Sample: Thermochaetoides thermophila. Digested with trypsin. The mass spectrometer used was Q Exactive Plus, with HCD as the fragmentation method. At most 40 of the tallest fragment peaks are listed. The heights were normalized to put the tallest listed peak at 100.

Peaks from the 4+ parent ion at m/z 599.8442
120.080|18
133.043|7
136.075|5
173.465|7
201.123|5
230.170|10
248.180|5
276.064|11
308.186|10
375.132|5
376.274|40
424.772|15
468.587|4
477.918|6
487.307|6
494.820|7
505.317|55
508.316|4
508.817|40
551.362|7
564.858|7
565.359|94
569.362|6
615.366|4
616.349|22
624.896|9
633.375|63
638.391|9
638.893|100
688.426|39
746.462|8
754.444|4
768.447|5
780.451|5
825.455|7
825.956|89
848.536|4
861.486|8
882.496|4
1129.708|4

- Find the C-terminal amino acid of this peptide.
  K, lysine.

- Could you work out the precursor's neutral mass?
  Multiplying (m/z − 1.00728) by 4 gives a neutral mass of 2395.348 Da.

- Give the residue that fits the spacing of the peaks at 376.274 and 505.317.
  Subtraction gives 129.043, which matches the residue mass of glutamate (E) (129.043).

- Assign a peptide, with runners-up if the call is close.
  (tmt)-FK(tmt)NPALFVC(cam)DIQEK(tmt)
Confidence in the match: 99%

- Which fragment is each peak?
  immonium F	120.080
immonium C(cam)	133.043
cleaved tag	230.170
int(C(cam)D)	276.064
y3-H2O++	308.186
int(VC(cam)D)	375.132
y1	376.274
b3++	424.772
y2-H2O	487.307
y2	505.317
b5++	508.817
b6++	565.359
int(K(tmt)NP)	569.362
y3-H2O	615.366
y3-NH3	616.349
y3	633.375
b7++	638.893
b8++	688.426
y4	746.462
b9++	768.447
b10++	825.956
b3	848.536
y5	861.486
b11++	882.496
b6	1129.708